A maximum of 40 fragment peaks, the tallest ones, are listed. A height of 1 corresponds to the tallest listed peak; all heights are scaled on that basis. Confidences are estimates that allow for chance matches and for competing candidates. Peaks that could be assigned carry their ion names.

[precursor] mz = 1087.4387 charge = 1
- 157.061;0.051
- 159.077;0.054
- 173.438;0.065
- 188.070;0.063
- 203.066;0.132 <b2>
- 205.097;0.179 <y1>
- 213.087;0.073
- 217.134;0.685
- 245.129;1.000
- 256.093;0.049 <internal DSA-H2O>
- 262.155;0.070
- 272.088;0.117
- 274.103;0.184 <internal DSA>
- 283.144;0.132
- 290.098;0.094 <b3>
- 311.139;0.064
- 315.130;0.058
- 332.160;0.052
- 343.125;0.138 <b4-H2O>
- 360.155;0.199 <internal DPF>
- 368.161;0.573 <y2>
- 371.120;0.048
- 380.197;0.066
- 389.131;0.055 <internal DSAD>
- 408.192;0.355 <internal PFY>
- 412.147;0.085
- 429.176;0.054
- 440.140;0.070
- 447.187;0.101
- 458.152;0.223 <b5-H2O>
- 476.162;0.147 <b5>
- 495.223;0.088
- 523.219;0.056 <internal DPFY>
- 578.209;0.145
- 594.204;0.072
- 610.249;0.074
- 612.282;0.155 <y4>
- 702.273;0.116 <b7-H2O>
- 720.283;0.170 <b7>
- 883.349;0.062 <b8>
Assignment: SDSADPFYW
Posterior probability: 99%
Calculated mass: 1086.4294 Da | Precursor mass error: +1.8 ppm | Bonds covered: 5 of 8 | Precursor neutral mass: 1086.431 Da

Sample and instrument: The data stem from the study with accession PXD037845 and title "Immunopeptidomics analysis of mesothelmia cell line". The analysed material came from Homo sapiens. Protease treatment was omitted before the peptides were measured. Recorded on Orbitrap Fusion.